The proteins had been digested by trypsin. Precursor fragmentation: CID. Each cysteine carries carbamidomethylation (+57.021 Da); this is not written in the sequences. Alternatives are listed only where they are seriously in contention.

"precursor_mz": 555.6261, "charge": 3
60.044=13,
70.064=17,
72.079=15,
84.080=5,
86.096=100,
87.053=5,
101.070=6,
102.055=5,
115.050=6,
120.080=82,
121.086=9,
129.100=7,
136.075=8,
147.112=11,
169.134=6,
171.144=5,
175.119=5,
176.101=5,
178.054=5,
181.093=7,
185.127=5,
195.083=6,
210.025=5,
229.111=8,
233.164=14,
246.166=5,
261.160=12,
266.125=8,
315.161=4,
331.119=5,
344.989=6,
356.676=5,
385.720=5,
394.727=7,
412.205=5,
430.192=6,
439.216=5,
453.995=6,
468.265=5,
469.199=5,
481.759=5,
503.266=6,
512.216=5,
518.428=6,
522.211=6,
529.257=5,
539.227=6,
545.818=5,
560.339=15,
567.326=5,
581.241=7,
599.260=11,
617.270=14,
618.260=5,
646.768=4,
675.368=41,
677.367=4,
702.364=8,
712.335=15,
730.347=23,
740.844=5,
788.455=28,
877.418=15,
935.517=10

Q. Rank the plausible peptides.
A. GHAYTSLFIDSQVVK - 0.99

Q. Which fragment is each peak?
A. [(86.096, "imm L/I"), (120.080, "imm F"), (675.368, "y6"), (788.455, "y7"), (730.347, "b7"), (72.079, "imm V"), (712.335, "b7-H2O"), (560.339, "y5"), (877.418, "b8"), (233.164, "internal-LF-CO"), (617.270, "b6"), (60.044, "imm S"), (261.160, "internal-LF"), (147.112, "y1"), (599.260, "b6-H2O"), (935.517, "y8"), (136.075, "imm Y"), (266.125, "b3"), (394.727, "y7++"), (101.070, "imm Q"), (430.192, "internal-DSQV"), (356.676, "b7-H2O++"), (84.080, "imm K-NH3"), (385.720, "y7-H2O++"), (439.216, "b8++"), (512.216, "b5-H2O"), (468.265, "y8++")]

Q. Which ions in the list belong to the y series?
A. y1, y5, y6, y7 and y8.

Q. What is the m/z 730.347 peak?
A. It is b7 at m/z 730.347: the first 7 residues (GHAYTSL), charge 1+.